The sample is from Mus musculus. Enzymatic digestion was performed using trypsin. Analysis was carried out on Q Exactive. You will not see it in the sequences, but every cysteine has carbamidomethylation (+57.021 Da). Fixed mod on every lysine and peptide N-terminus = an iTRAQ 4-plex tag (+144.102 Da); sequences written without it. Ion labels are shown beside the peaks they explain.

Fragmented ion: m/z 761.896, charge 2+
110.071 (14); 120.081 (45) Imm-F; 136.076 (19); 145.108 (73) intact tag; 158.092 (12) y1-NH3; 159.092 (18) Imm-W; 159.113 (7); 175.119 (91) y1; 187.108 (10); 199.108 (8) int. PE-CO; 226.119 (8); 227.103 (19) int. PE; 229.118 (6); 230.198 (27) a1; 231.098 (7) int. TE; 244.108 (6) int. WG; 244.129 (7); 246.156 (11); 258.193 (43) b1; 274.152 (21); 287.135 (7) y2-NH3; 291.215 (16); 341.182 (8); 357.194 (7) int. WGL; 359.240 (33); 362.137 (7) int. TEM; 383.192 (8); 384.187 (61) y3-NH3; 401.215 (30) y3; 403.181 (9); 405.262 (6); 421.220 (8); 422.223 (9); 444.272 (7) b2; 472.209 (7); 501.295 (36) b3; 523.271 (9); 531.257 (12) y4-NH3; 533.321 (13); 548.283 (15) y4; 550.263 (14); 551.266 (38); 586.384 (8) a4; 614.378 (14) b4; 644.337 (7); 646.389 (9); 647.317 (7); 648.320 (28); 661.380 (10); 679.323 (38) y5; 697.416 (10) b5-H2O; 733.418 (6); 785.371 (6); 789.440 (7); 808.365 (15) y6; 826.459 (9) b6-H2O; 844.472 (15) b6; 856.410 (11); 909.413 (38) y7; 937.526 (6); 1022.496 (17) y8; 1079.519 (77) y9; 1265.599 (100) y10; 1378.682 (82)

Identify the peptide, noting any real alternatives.
* LWGLTEMFPER, probability 0.99

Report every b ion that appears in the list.
b1, b2, b3, b4 and b6.

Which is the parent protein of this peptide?
Mitochondrial import receptor subunit TOM22 homolog (Tomm22, Q9CPQ3), residues 48 to 58.

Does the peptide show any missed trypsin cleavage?
No missed sites.